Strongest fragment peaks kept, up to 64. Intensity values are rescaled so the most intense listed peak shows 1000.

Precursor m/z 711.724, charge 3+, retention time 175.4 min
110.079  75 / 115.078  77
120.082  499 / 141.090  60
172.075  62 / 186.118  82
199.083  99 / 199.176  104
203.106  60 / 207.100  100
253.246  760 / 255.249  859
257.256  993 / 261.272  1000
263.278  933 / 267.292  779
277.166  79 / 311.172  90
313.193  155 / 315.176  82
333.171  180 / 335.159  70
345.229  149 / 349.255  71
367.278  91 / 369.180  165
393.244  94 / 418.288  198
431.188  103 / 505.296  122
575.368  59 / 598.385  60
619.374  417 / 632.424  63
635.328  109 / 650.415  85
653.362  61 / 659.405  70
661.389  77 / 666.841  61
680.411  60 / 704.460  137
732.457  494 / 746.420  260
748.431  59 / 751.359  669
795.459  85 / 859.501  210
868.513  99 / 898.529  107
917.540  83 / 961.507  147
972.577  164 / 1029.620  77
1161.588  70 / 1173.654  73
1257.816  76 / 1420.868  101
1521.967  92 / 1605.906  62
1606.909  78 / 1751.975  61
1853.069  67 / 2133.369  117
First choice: (+304.21)-EAMDPIAELLSQLSGVR (90%)
Intensity explained: 13% | Bonds covered: 6 of 16 | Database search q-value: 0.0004 | Order not fixed by the main ion series: E1-A2, M3-D4, P5-I6, A7-E8, S11-R17
Fragment annotation:
- 751.359: b4
- 746.420: y7
- 859.501: y8
- 972.577: y9
- 961.507: b6
- 505.296: b2
- 1161.588: b8

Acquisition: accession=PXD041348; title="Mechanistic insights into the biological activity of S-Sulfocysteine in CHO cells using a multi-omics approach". Sample source (organism): Cricetulus griseus. Sample details: run type: fraction series; strain: CHO-K1 GS; material: cells; extract: tryptic peptides, high pH reversed-phase fraction; fraction: fraction 4. The peptides come from proteins digested with trypsin. The instrument in this experiment was timsTOF Pro.